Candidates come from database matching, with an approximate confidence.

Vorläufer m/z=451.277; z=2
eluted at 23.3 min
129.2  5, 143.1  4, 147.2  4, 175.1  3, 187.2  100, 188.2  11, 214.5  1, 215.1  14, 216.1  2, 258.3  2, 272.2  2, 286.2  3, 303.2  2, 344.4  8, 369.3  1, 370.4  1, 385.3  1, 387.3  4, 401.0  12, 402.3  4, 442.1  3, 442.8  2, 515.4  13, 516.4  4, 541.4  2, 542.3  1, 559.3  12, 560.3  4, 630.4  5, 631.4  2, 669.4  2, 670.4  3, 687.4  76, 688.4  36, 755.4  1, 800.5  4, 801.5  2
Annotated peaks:
a2: 187.2
y6: 687.4
y6 isotope: 688.4
b2: 215.1
y4: 515.4
y7++: 401.0
y6++: 344.4
y5: 630.4
y1-H2O: 129.2
y4 isotope: 516.4
y7: 800.5
y3: 402.3
b4: 387.3
y1: 147.2
y2-NH3: 286.2
y6-NH3: 670.4
y5 isotope: 631.4
y7 isotope: 801.5
y6-H2O: 669.4
y2: 303.2
b3: 272.2
b7: 755.4
Suggested sequence: TLGDLVRK
Assignment confidence: very high, 99%
Formula: C39H72N12O12
Intensity explained: 86%
Bond coverage: 7 of 7
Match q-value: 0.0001
Precursor neutral mass: 900.539 Da
Stretches of unproven order: none

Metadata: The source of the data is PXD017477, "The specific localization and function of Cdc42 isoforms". Source organism: Homo sapiens. Sample details: strain: HEK; material: cell lysate; extract: GFP-Trap immunoprecipitation, on-bead trypsin/LysC digest; time: 2 days after transfection. Proteins were proteolysed with trypsin. Acquisition: HCD on Orbitrap Fusion. The fragment scans are low resolution (about ±0.5 m/z).